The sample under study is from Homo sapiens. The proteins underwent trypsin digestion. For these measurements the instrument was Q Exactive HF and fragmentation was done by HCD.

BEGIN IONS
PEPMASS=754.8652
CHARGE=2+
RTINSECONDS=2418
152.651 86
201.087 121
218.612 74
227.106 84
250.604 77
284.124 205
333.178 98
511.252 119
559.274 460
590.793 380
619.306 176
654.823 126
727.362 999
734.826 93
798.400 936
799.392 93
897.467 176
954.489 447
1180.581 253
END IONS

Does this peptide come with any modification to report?
No modifications to list.

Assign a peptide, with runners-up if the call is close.
AEAGPEGVAPAPEGEK
Conf.: 99%

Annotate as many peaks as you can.
727.362  y7
798.400  y8
559.274  y5
954.489  y10
590.793  y12^2+
1180.581  y12
284.124  internal-GPE
897.467  y9
619.306  y13^2+
654.823  y14^2+
201.087  b2
333.178  y3